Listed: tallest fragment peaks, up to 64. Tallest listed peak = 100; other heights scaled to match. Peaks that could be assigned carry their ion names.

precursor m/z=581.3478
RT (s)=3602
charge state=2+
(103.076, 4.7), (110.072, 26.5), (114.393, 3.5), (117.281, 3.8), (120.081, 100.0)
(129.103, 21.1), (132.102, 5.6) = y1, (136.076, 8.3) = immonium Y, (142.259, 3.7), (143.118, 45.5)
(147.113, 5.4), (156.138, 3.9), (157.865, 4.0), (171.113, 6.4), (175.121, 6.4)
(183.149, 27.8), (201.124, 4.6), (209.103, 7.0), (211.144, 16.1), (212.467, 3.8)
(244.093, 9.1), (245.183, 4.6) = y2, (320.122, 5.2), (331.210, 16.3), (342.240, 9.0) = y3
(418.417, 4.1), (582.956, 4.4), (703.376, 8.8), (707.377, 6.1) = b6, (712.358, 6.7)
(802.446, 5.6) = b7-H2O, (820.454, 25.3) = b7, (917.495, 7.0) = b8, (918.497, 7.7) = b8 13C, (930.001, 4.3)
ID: TKINSYIPIL, 90%
PTMs: none
Elemental formula: C55H92N12O15
Calculated mass: 1160.6805 Da
Precursor error: +0.5 ppm
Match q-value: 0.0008
Protein match: V-type proton ATPase subunit d 2 (ATP6V0D2, Q8N8Y2)
Location: 341-350
Species: Homo sapiens
Neutral mass: 1160.681 Da
Order not shown by the fragments: T1-Y6

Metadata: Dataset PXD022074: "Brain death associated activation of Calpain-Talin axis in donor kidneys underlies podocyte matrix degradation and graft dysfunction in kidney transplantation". The biological source of the sample is Homo sapiens. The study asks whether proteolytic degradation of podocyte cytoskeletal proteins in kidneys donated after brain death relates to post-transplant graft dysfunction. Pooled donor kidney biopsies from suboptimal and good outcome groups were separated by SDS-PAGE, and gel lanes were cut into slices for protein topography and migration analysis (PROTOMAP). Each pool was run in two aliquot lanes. Sample conditions: run type: fraction series; material: kidney cortex biopsy, pooled; fraction: gel slice 16. Proteins were cut into peptides with trypsin. Instrument: Q Exactive HF.